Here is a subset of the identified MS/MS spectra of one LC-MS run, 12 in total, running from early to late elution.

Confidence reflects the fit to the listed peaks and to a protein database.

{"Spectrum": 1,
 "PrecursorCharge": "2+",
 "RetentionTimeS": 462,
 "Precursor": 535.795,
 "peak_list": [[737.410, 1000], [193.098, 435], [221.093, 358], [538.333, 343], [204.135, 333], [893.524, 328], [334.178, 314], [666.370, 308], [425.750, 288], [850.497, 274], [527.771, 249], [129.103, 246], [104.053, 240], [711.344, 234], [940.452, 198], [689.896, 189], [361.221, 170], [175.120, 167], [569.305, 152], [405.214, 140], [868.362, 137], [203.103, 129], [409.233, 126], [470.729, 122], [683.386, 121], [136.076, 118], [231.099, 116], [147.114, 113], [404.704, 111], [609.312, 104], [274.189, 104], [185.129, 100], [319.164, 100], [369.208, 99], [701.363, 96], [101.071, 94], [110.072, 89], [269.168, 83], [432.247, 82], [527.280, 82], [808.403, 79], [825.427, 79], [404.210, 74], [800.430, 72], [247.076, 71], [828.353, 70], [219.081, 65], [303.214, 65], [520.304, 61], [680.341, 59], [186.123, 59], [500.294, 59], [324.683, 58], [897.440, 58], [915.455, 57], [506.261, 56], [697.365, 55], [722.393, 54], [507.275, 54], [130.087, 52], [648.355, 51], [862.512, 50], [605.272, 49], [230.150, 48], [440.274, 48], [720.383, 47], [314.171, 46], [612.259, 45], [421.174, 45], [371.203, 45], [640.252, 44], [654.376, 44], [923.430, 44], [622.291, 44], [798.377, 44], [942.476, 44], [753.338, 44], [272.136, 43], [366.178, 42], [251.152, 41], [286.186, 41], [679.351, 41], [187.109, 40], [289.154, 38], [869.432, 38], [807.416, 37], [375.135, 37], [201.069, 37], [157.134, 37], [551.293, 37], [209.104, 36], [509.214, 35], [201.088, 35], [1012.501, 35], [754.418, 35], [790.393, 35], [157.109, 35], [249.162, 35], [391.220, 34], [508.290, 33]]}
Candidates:
1. GYIAEPHRK [confident]
Molecular formula: C48H75N15O13; Explained intensity: 40%
Labelled peaks:
  147.114 y1
  303.214 y2
  440.274 y3
  269.168 y4^2+
  666.370 y5
  737.410 y6
  369.208 y6^2+
  850.497 y7
  425.750 y7^2+
  221.093 b2
  334.178 b3
  405.214 b4
  129.103 y1-18
  130.087 y1-17
  286.186 y2-17
  520.304 y4-17
  648.355 y5-18
  324.683 y5-18^2+
  720.383 y6-17
  193.098 a2
  527.280 p-17^2+
  314.171 int. IAE
  391.220 int. PHR
  110.072 immonium H
  136.076 immonium Y
Probably co-isolated: MDQQHLDGK (2+), giving y2 204.135, b2 247.076, y3 319.164, b3 375.135, y4 432.247, y5 569.305, b5 640.252, y6 697.365, b6 753.338, y7 825.427, b7 868.362, y8 940.452

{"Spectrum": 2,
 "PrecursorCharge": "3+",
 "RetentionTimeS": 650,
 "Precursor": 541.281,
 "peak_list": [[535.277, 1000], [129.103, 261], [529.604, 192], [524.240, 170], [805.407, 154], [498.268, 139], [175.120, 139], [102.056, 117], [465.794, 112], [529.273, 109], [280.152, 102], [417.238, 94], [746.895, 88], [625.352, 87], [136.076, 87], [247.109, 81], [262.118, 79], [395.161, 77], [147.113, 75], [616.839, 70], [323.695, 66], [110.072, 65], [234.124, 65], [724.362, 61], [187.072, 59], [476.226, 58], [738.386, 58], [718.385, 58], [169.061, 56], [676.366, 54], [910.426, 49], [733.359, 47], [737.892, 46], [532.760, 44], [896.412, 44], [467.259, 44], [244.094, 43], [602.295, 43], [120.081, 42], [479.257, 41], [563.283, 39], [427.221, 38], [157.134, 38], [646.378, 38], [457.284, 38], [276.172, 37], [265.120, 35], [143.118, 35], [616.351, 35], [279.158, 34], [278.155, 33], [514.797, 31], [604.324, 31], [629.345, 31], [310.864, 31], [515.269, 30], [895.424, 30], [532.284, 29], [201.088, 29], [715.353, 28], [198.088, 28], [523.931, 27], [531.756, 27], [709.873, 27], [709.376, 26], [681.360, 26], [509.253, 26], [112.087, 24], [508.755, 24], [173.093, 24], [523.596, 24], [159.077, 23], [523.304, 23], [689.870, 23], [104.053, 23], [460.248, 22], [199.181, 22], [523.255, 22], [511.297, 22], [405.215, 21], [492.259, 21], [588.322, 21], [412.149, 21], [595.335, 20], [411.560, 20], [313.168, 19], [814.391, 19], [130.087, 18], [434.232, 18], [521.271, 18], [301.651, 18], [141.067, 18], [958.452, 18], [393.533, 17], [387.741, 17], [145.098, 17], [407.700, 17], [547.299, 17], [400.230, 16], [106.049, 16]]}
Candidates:
1. EGGEGFDRKPAFRR [confident]
Molecular formula: C70H108N24O21; Explained intensity: 49%
Labelled peaks:
  175.120 y1
  646.378 y5
  323.695 y5^2+
  387.741 y6^2+
  465.794 y7^2+
  523.304 y8^2+
  625.352 y10^2+
  689.870 y11^2+
  460.248 y11^3+
  718.385 y12^2+
  479.257 y12^3+
  746.895 y13^2+
  498.268 y13^3+
  187.072 b2
  244.094 b3
  724.362 b13^2+
  457.284 y7-17^2+
  514.797 y8-17^2+
  588.322 y9-17^2+
  616.351 y10-18^2+
  616.839 y10-17^2+
  681.360 y11-17^2+
  709.376 y12-18^2+
  709.873 y12-17^2+
  737.892 y13-18^2+
  738.386 y13-17^2+
  169.061 b2-18
  412.149 b5-18
  958.452 b9-18
  715.353 b13-18^2+
  102.056 a1
  159.077 a2
  535.277 p-18^3+
  400.230 int. DRK
  476.226 int. GFDR
  547.299 int. FDRK
  112.087 immonium R-17
  120.081 immonium F

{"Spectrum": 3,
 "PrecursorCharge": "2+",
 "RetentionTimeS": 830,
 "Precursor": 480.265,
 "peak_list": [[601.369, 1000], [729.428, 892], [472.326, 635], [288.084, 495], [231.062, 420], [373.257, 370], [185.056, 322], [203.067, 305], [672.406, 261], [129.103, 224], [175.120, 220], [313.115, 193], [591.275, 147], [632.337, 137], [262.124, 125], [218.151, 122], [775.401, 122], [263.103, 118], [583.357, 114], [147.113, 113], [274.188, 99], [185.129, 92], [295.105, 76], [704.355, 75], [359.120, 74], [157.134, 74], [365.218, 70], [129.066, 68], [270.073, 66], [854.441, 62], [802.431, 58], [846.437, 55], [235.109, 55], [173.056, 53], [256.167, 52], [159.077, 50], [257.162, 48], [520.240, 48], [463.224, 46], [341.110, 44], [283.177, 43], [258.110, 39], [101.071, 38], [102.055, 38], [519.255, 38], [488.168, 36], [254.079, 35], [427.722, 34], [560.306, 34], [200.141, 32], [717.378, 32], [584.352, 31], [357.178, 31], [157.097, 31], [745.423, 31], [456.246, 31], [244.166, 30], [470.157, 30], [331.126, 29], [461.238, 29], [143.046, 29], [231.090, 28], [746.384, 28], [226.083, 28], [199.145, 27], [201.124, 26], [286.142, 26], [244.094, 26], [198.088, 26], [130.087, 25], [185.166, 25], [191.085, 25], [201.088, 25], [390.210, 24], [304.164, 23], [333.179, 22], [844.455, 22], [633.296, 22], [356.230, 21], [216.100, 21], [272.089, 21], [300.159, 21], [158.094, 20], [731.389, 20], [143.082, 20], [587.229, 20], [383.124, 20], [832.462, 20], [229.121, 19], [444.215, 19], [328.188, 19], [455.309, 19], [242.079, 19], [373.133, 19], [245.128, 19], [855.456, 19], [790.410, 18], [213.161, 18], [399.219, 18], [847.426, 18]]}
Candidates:
1. LAALASEER [fairly confident]
Molecular formula: C40H70N12O15; Explained intensity: 11%
Labelled peaks:
  175.120 y1
  304.164 y2
  520.240 y4
  591.275 y5
  704.355 y6
  775.401 y7
  846.437 y8
  185.129 b2
  256.167 b3
  158.094 y1-17
  157.134 a2
  102.055 immonium E
Probably co-isolated: DDGAEVVVR (2+), giving b2 231.062, y2 274.188, b3 288.084, b4 359.120, y3 373.257, y4 472.326, b5 488.168, y5 601.369, y6 672.406, y7 729.428, y8 844.455

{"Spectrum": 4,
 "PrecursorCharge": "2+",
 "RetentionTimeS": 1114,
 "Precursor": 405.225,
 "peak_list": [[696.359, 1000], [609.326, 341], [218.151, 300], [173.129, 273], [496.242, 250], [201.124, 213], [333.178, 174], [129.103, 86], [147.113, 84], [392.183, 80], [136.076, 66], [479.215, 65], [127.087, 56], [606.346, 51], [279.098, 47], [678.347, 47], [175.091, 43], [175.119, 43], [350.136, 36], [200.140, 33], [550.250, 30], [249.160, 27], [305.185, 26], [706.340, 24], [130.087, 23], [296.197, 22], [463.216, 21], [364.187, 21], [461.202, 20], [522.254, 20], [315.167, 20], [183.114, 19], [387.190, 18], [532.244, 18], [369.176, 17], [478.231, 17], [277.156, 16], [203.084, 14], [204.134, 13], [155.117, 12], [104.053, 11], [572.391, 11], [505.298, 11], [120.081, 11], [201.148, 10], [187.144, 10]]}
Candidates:
1. ISLYDAK [confident]
Molecular formula: C37H60N8O12; Explained intensity: 87%
Labelled peaks:
  147.113 y1
  218.151 y2
  333.178 y3
  496.242 y4
  609.326 y5
  696.359 y6
  201.124 b2
  129.103 y1-18
  130.087 y1-17
  200.140 y2-18
  315.167 y3-18
  478.231 y4-18
  479.215 y4-17
  678.347 y6-18
  183.114 b2-18
  296.197 b3-18
  173.129 a2
  249.160 int. LY-28
  277.156 int. LY
  279.098 int. YD
  350.136 int. YDA
  364.187 int. SLY
  392.183 int. LYD
  136.076 immonium Y

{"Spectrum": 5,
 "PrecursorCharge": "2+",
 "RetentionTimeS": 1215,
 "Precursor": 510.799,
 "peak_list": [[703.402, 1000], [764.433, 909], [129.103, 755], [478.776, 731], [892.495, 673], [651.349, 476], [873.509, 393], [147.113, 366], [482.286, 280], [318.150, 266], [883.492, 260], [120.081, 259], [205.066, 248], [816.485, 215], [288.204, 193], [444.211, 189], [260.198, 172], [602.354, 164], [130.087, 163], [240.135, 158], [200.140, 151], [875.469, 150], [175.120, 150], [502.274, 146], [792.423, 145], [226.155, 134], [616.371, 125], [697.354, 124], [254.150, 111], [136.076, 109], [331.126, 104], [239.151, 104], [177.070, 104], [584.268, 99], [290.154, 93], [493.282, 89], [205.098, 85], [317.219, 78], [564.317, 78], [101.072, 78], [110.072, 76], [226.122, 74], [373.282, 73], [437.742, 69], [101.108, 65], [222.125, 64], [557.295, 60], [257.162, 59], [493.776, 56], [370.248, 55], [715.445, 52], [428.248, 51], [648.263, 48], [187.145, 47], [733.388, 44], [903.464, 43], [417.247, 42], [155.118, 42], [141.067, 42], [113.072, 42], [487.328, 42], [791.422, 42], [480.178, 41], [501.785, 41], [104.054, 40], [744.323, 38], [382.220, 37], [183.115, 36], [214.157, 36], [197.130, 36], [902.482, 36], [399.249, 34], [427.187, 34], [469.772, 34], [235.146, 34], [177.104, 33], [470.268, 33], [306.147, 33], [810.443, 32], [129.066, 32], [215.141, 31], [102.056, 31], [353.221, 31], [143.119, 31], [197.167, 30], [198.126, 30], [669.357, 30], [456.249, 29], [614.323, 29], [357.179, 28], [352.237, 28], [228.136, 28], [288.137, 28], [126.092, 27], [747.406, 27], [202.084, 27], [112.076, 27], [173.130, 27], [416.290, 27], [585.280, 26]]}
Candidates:
1. KQISFELR [confident]
Molecular formula: C46H77N13O13; Explained intensity: 29%
Labelled peaks:
  175.120 y1
  288.204 y2
  417.247 y3
  564.317 y4
  651.349 y5
  764.433 y6
  892.495 y7
  257.162 b2
  370.248 b3
  733.388 b6
  747.406 y6-17
  875.469 y7-17
  437.742 y7-18^2+
  239.151 b2-18
  240.135 b2-17
  352.237 b3-18
  353.221 b3-17
  101.108 a1
  101.072 immonium Q
  102.056 immonium E
  120.081 immonium F
Probably co-isolated: M(+15.99)GISNELIK (2+), giving y1 147.113, b2 205.066, y2 260.198, b3 318.150, y3 373.282, y5 616.371, y6 703.402, y7 816.485, y8 873.509

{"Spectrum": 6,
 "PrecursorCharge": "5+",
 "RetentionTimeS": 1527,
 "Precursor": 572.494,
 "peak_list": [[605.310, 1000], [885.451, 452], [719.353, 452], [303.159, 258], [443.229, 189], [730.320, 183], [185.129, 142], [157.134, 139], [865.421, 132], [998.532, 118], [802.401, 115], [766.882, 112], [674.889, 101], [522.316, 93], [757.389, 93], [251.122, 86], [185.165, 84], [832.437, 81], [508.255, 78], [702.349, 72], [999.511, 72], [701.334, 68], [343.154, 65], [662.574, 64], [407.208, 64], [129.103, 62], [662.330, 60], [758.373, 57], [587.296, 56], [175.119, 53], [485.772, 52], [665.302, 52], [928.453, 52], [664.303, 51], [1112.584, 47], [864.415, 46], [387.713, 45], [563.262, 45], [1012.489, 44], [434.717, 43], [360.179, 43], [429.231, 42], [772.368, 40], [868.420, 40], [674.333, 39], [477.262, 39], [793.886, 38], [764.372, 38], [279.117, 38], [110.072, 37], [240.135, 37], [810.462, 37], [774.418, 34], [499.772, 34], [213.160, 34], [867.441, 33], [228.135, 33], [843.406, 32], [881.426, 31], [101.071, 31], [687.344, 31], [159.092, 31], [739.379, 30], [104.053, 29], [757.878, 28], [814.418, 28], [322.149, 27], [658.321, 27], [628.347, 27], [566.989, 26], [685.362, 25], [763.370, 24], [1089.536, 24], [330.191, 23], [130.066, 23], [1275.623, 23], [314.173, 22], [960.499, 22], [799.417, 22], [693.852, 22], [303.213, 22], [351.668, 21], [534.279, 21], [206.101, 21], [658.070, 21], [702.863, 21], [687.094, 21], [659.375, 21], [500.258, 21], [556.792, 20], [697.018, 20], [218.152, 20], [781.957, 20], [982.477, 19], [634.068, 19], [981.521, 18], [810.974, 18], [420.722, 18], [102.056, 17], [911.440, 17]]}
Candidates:
1. LVNWEKVENFRQNAMNPEHPHIR [fairly confident]
Molecular formula: C126H192N40O35S; Explained intensity: 14%
Labelled peaks:
  175.119 y1
  522.316 y4
  659.375 y5
  330.191 y5^2+
  999.511 y8
  500.258 y8^2+
  658.321 y11^2+
  697.018 y17^3+
  213.160 b2
  998.532 b8
  499.772 b8^2+
  1112.584 b9
  556.792 b9^2+
  865.421 y14-17^2+
  185.165 a2
  101.071 immonium Q
  102.056 immonium E
  104.053 immonium M
  110.072 immonium H
  159.092 immonium W
Probably co-isolated: LAEKWEQINPTTMR (3+), giving b2 185.129, b3 314.173, y3 407.208, y4 508.255, y5 605.310, b5 628.347, y6 719.353, b6 757.389, y7 832.437, b7 885.451, y8 960.499, y9 1089.536, y10 1275.623

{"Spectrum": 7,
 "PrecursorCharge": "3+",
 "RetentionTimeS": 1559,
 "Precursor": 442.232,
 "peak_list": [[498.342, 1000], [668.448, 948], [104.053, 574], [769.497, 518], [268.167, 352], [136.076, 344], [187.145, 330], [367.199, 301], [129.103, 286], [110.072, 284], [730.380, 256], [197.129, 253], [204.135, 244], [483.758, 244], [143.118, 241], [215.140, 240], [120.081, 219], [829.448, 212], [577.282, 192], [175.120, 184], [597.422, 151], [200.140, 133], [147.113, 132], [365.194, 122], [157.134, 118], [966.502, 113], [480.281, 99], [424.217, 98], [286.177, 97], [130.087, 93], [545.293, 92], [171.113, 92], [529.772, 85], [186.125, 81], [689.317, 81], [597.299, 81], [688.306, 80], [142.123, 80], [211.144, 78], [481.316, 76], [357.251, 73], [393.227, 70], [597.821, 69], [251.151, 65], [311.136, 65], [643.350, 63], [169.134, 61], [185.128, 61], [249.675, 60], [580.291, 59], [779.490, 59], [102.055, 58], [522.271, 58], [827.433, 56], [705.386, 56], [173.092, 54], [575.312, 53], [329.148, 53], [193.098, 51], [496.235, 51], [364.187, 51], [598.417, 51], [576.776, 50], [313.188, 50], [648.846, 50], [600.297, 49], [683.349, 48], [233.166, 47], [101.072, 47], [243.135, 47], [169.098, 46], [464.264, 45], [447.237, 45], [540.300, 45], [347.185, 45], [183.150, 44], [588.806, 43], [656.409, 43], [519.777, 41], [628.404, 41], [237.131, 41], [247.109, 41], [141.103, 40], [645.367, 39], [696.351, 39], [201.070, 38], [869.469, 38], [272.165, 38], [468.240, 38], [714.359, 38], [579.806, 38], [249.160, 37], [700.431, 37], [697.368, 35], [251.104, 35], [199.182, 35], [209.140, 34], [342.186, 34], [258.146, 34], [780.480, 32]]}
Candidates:
1. MNLHVSYLYGK [confident]
Molecular formula: C61H93N15O16S; Explained intensity: 31%
Labelled peaks:
  147.113 y1
  204.135 y2
  367.199 y3
  480.281 y4
  643.350 y5
  730.380 y6
  829.448 y7
  966.502 y8
  483.758 y8^2+
  540.300 y9^2+
  496.235 b4
  129.103 y1-18
  130.087 y1-17
  186.125 y2-18
  588.806 y10-17^2+
  468.240 a4
  364.187 int. SYL
  365.194 int. NLH
  464.264 int. NLHV
  104.053 immonium M
  110.072 immonium H
  136.076 immonium Y
Probably co-isolated: ITAVPILR (2+), giving y1 175.120, b2 215.140, b3 286.177, y4 498.342, y6 668.448, y7 769.497

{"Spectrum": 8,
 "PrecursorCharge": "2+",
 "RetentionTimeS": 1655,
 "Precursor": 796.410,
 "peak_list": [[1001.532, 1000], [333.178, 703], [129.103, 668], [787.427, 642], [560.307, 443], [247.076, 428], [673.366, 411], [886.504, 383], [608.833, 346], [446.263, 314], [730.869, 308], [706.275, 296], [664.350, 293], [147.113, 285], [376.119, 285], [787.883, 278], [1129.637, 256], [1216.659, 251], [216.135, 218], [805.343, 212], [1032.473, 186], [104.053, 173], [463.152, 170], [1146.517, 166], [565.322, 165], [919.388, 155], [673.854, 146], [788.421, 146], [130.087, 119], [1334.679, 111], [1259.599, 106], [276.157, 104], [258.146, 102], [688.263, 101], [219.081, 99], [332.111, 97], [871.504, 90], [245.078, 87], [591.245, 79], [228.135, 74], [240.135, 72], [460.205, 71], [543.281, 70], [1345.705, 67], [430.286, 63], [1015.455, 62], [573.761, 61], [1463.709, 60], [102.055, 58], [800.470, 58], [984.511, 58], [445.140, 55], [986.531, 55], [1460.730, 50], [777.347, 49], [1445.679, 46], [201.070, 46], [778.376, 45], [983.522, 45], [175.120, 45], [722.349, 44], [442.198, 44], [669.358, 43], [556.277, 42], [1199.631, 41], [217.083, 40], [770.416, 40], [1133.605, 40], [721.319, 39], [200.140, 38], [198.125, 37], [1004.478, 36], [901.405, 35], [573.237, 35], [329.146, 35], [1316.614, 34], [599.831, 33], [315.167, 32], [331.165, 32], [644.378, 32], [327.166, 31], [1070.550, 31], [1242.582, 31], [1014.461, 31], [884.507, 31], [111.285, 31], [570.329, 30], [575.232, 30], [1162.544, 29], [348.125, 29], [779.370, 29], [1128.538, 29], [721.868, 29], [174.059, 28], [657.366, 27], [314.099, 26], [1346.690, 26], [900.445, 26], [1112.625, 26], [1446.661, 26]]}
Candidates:
1. KEGGSFDAGVVDALAR [fairly confident]
Molecular formula: C68H110N20O24; Explained intensity: 7%
Labelled peaks:
  175.120 y1
  644.378 y6
  800.470 y8
  871.504 y9
  986.531 y10
  1133.605 y11
  1334.679 y14
  1463.709 y15
  258.146 b2
  315.167 b3
  721.319 b7
  1162.544 b12
  240.135 b2-18
  442.198 b5-17
  102.055 immonium E

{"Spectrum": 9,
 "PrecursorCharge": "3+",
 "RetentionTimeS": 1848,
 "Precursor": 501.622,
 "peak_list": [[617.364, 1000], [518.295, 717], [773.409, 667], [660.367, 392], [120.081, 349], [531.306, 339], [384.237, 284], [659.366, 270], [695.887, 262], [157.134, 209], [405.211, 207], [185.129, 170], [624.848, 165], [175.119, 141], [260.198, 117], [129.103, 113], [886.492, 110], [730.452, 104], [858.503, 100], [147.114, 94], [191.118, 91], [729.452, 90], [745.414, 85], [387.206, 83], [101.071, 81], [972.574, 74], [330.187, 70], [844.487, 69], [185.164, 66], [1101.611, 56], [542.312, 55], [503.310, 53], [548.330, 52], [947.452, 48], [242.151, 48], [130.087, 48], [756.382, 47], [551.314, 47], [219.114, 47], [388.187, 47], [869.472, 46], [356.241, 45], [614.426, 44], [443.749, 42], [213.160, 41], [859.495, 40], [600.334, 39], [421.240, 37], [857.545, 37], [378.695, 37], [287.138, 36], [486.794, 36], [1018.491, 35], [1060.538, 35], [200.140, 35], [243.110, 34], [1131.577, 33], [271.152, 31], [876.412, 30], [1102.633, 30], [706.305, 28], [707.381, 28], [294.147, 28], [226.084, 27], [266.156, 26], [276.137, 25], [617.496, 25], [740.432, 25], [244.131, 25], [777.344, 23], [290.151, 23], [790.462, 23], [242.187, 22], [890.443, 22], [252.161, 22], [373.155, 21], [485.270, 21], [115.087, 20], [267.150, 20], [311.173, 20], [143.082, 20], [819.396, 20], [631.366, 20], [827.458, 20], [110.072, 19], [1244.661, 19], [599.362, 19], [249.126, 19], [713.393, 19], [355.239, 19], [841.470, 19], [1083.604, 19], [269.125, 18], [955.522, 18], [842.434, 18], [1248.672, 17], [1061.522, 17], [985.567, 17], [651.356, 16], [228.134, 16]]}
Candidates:
1. RNLFQNIVLTER [confident]
Molecular formula: C66H111N21O19; Explained intensity: 64%
Labelled peaks:
  175.119 y1
  405.211 y3
  518.295 y4
  617.364 y5
  730.452 y6
  844.487 y7
  271.152 b2
  384.237 b3
  531.306 b4
  266.156 b4^2+
  659.366 b5
  330.187 b5^2+
  773.409 b6
  387.206 b6^2+
  886.492 b7
  443.749 b7^2+
  985.567 b8
  287.138 y2-17
  388.187 y3-17
  600.334 y5-17
  827.458 y7-17
  955.522 y8-17
  1101.611 y9-18
  551.314 y9-18^2+
  756.382 b6-17
  378.695 b6-17^2+
  869.472 b7-17
  356.241 a3
  503.310 a4
  631.366 a5
  745.414 a6
  858.503 a7
  185.164 int. IV-28
  200.140 int. NL-28
  213.160 int. IV
  228.134 int. NL
  243.110 int. QN
  276.137 int. FQ
  101.071 immonium Q
  120.081 immonium F

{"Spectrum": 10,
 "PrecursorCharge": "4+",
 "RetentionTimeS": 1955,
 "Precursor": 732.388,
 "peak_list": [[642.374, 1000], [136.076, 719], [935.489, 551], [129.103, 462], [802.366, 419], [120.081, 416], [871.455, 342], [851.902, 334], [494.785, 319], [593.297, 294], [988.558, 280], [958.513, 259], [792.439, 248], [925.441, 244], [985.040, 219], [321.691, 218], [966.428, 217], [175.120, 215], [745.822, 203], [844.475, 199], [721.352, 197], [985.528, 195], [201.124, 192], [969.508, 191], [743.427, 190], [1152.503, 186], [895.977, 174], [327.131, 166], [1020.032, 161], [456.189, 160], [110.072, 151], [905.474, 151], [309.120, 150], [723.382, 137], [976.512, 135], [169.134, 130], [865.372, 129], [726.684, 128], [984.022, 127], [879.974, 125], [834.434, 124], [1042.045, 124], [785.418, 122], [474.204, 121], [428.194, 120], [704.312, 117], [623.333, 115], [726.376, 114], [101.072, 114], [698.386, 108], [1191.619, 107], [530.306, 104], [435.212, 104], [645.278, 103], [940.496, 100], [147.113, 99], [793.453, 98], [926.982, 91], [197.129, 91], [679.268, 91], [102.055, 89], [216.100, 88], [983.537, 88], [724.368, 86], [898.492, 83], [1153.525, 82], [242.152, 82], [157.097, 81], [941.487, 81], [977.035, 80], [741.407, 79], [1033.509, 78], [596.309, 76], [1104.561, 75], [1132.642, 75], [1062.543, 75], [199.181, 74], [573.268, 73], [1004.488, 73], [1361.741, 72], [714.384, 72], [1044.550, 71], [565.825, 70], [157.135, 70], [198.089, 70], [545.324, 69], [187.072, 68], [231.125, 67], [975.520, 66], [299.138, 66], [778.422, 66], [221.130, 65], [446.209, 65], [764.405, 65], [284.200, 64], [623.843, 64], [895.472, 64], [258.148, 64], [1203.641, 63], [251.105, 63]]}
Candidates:
1. KHSQFISFPIRVDGEQVNTTPALWR [fairly confident]
Molecular formula: C133H204N38O37; Explained intensity: 29%
Labelled peaks:
  175.120 y1
  545.324 y4
  642.374 y5
  321.691 y5^2+
  743.427 y6
  844.475 y7
  958.513 y8
  741.407 b6
  975.520 b8
  778.422 b13^2+
  871.455 b15^2+
  935.489 b16^2+
  1042.045 b18^2+
  1191.619 b21^2+
  940.496 y8-18
  941.487 y8-17
  926.982 b16-17^2+
  101.072 immonium Q
  102.055 immonium E
  110.072 immonium H
  120.081 immonium F

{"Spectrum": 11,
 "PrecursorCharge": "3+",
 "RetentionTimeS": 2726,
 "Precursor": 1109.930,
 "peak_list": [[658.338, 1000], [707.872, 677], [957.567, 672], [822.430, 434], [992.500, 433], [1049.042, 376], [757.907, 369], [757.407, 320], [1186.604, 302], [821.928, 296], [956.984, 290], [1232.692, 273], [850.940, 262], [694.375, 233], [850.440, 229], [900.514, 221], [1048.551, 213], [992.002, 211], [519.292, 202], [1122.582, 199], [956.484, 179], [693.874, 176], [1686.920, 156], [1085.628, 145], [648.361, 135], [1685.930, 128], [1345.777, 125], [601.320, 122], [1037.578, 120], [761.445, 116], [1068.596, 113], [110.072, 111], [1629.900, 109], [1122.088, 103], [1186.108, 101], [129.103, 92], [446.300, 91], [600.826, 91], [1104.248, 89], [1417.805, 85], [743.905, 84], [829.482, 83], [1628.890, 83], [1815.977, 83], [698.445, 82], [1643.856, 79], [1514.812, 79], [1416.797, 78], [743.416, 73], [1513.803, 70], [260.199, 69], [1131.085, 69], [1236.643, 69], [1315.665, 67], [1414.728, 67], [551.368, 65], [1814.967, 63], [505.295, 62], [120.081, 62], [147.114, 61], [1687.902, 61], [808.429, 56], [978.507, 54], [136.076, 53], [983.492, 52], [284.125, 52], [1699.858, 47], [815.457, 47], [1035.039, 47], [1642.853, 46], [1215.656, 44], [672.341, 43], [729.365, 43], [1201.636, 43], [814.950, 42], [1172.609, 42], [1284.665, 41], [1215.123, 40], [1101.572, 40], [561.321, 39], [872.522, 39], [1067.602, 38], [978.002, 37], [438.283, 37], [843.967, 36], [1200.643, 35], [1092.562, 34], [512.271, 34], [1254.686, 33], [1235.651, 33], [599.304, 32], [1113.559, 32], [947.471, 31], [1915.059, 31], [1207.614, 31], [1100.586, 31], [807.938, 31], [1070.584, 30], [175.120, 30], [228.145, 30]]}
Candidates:
1. RAPLLFMAHYDVVEGPDALFQPVLSDSVLK [confident]
Molecular formula: C154H239N37O43S; Explained intensity: 81%
Labelled peaks:
  147.114 y1
  260.199 y2
  446.300 y4
  561.321 y5
  648.361 y6
  761.445 y7
  957.567 y9
  1085.628 y10
  1232.692 y11
  1345.777 y12
  1416.797 y13
  1628.890 y15
  814.950 y15^2+
  1685.930 y16
  1814.967 y17
  228.145 b2
  438.283 b4
  551.368 b5
  698.445 b6
  829.482 b7
  900.514 b8
  1037.578 b9
  519.292 b9^2+
  1200.643 b10
  600.826 b10^2+
  1315.665 b11
  658.338 b11^2+
  1414.728 b12
  707.872 b12^2+
  1513.803 b13
  757.407 b13^2+
  1642.853 b14
  821.928 b14^2+
  1699.858 b15
  850.440 b15^2+
  956.484 b17^2+
  992.002 b18^2+
  1048.551 b19^2+
  1122.088 b20^2+
  1186.108 b21^2+
  129.103 y1-18
  1067.602 y10-18
  1068.596 y10-17
  1215.656 y11-17
  1514.812 y14-17
  757.907 y14-17^2+
  947.471 b17-18^2+
  983.492 b18-17^2+
  1113.559 b20-17^2+
  872.522 a8
  1104.248 p-17^3+
  284.125 int. EGP
  512.271 int. PVLSD
  599.304 int. PVLSDS
  672.341 int. PDALFQ
  110.072 immonium H
  120.081 immonium F
  136.076 immonium Y
  815.457 y15^2+ 13C
  822.430 b14^2+ 13C
  850.940 b15^2+ 13C
  956.984 b17^2+ 13C
  992.500 b18^2+ 13C
  1122.582 b20^2+ 13C
  1417.805 y13 13C
  1629.900 y15 13C
  1643.856 b14 13C
  1686.920 y16 13C
  1815.977 y17 13C

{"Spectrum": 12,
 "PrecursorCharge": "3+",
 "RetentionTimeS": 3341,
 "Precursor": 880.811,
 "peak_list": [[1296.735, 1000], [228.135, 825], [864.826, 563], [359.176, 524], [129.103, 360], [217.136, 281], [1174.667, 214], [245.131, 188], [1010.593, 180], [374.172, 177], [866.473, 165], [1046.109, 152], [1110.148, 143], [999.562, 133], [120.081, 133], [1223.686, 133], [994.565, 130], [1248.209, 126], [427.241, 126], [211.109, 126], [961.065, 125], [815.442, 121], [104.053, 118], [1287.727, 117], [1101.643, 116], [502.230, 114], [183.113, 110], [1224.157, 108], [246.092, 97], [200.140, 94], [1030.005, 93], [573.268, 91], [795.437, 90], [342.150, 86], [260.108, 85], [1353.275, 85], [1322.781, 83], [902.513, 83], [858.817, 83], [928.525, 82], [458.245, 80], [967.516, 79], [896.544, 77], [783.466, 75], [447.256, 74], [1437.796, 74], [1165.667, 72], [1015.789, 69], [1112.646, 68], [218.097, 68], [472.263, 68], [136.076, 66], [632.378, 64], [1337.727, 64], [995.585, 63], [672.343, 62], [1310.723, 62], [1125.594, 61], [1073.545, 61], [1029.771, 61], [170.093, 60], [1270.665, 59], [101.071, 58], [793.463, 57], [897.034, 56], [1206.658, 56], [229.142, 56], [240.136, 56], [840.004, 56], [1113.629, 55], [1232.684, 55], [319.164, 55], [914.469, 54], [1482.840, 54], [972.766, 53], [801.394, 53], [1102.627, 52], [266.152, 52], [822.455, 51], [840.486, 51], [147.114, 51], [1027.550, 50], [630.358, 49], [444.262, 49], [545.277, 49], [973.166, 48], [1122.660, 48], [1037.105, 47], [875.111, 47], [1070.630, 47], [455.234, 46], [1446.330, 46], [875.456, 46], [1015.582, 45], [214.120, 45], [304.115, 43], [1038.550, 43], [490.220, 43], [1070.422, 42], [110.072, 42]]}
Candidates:
1. IMNVISDIADQTNLLALNAAIEAAR [fairly confident]
Molecular formula: C113H194N32O38S; Explained intensity: 16%
Labelled peaks:
  630.358 y6
  815.442 y8
  928.525 y9
  999.562 y10
  1112.646 y11
  245.131 b2
  359.176 b3
  458.245 b4
  342.150 b3-17
  217.136 a2
  101.071 immonium Q
  104.053 immonium M

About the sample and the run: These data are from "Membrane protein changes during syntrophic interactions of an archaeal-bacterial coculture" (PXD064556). Species in the dataset: Nitratidesulfovibrio vulgaris str. Hildenborough and Methanococcus maripaludis S2. The study examines how membrane proteins change when the methanogenic archaeon Methanococcus maripaludis grows in syntrophic coculture with the bacterium Desulfovibrio vulgaris. Monocultures of each partner and cocultures were grown anaerobically in CCMA medium to stationary phase, in 5 biological replicates each, and analysed by label-free proteomics. Recorded for this sample: material: whole cells; medium: CCMA medium, anaerobic, 37 °C; time: stationary phase. Protease for the digest: trypsin. The mass spectrometer used was Orbitrap Exploris 480, with HCD as the fragmentation method.